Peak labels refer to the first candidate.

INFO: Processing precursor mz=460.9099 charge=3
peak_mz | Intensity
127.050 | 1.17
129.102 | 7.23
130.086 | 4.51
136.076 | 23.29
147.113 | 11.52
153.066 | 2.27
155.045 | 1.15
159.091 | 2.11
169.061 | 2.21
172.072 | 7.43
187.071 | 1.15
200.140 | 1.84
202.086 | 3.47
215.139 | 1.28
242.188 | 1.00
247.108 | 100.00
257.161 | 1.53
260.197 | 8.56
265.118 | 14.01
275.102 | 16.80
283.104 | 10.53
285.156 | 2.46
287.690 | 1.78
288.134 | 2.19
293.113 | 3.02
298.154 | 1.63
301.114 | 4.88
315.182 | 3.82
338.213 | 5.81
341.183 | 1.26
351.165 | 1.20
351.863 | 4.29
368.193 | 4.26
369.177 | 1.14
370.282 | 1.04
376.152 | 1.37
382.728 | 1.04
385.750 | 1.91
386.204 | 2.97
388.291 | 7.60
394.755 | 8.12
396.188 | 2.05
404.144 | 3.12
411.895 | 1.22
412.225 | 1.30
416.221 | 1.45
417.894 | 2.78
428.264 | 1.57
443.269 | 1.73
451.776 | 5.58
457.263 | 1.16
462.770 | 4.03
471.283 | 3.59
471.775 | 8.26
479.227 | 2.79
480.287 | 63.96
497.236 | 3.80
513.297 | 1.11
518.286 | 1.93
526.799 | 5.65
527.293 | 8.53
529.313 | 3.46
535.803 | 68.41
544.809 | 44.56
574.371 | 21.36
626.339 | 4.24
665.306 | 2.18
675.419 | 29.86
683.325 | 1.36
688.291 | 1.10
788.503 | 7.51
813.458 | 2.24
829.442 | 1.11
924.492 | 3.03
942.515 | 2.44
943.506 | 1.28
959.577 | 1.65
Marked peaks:
y1-18: 129.102
y1-17: 130.086
immonium Y: 136.076
y1: 147.113
immonium W: 159.091
int EG-18: 169.061
int GN: 172.072
int EG: 187.071
int LT: 215.139
y2-18: 242.188
y2: 260.197
a2: 265.118
b2-18: 275.102
int EGN-18: 283.104
int GNL: 285.156
y4^2: 287.690
int TW: 288.134
b2: 293.113
int EGN: 301.114
int WK: 315.182
y5^2: 338.213
y3-18: 370.282
y6-18^2: 385.750
int GNLT: 386.204
y3: 388.291
y6^2: 394.755
b3-18: 404.144
y10^3: 417.894
int WKI: 428.264
y7^2: 451.776
y8-18^2: 471.283
y8-17^2: 471.775
y8^2: 480.287
int LTWK: 529.313
y9-18^2: 535.803
y9^2: 544.809
y4: 574.371
y10^2: 626.339
y5: 675.419
b6-18: 688.291
y6: 788.503
Suggested sequence: EYEGNLTWKIK, 99%
Mods: none
Elemental formula: C64H97N15O19
Calculated mass: 1379.7085 Da
Precursor error: -0.5 ppm
Intensity explained: 70%
Residues the ladder does not order: none

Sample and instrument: The sample: run type: standard. Fragmentation was carried out by HCD. Material: synthetic peptides.